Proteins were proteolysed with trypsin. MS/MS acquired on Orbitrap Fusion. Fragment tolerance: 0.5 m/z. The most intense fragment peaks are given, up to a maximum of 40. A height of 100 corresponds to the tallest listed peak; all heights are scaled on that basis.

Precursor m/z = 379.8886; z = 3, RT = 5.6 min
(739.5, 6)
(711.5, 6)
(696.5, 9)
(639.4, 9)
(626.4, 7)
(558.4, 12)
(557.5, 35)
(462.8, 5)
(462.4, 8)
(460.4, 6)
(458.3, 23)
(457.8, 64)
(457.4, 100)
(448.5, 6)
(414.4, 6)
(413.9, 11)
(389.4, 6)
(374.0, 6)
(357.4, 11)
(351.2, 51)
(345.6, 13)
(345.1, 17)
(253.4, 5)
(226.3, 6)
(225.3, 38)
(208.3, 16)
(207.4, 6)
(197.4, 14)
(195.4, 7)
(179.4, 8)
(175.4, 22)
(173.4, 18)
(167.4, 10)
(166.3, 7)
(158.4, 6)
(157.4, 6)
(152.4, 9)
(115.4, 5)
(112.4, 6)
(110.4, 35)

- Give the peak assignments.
  110.4 = Imm-H | 175.4 = y(1) | 195.4 = y(3)^2+ | 197.4 = a(2) | 207.4 = b(2)-H2O | 225.3 = b(2) | 351.2 = y(9)^3+ | 357.4 = y(6)^2+ | 389.4 = y(3) | 413.9 = y(7)^2+ | 448.5 = y(8)-H2O^2+ | 457.4 = y(8)^2+ | 460.4 = y(4) | 557.5 = y(5) | 558.4 = y(5) isotope

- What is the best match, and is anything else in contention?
  SHSIRPATLR
P(correct): 0.99
Competing matches: none

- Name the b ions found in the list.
  b2.

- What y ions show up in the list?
  y1, y3, y4, y5, y6, y7, y8 and y9.

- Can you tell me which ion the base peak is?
  m/z 457.4 = y(8)^2+; the last 8 residues (SIRPATLR), charge 2+.